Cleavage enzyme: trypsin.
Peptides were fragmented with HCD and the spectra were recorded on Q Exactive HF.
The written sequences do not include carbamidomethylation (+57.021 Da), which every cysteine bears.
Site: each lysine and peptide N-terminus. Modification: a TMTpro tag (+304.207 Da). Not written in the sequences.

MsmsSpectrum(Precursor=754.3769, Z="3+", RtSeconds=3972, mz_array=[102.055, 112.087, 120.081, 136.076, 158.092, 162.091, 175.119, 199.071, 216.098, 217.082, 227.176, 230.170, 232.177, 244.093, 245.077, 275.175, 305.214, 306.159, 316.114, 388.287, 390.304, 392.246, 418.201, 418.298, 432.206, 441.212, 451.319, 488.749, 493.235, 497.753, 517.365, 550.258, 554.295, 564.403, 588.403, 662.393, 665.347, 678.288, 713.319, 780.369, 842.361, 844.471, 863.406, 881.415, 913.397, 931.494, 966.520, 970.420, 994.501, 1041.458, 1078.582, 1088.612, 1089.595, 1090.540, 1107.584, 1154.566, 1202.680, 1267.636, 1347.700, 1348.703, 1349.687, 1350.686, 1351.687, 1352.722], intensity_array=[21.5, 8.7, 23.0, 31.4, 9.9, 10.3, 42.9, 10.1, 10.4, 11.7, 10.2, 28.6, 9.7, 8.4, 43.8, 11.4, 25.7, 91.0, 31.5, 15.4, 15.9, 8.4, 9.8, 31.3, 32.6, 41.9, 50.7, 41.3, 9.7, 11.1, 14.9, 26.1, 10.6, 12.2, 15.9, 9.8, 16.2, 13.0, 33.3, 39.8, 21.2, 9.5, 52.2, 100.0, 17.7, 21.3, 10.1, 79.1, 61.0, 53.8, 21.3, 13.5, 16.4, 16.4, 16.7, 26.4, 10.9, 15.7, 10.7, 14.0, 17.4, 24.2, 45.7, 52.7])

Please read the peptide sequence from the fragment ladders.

The neutral mass is 2260.109 Da for the 3+ precursor at m/z 754.3769.

y-ion ladder, read starting at the C-terminus, from H2O plus a proton (19.018):
y1 175.119: +156.101 = R
y ion 493.235: +318.116 = a gap of unknown composition
y ion 550.258: +57.023 = G
y ion 713.319: +163.061 = Y
y ion 842.361: +129.042 = E
y ion 913.397: +71.036 = A
y ion 970.420: +57.023 = G
y ion 1041.458: +71.038 = A
y ion 1267.636: +226.178 = a gap consistent with L/I + L/I
MH+ - last y ion: 993.48 = a gap of unknown composition

b series read N-terminus first; origin at a proton (1.007):
b1 392.246: +391.239 = S with the terminal +304.21
b ion 665.347: +273.101 = a gap, perhaps C(+57.02) + L/I, or S + W
b ion 780.369: +115.022 = D
b ion 881.415: +101.046 = T
b ion 994.501: +113.086 = L/I
b ion 1107.584: +113.083 = L/I

Between the cleavages of b 1107.584 and y 1041.458, by the precursor mass: 113.08 = L/I

Result: S[273.101]DTLLLAGAEYG[318.116]R, incomplete where a mass is shown. L is written for L/I.

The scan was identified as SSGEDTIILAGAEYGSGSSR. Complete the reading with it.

Gap 273.101 -> SGE (273.096)
Gap 318.116 -> SGSS (318.118)
The peptide's calculated mass is 2260.114 Da.

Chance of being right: 0.98
Assigned peaks: 102.055 -> imm. E, 112.087 -> imm. R-NH3, 136.076 -> imm. Y, 158.092 -> y1-NH3, 175.119 -> y1, 199.071 -> internal DT-H2O, 217.082 -> internal DT, 227.176 -> internal II, 245.077 -> internal ED, 305.214 -> tag ion, 392.246 -> b1, 493.235 -> y5, 550.258 -> y6, 665.347 -> b4, 713.319 -> y7, 780.369 -> b5, 842.361 -> y8, 881.415 -> b6, 913.397 -> y9, 970.420 -> y10, 994.501 -> b7, 1041.458 -> y11, 1107.584 -> b8, 1267.636 -> y13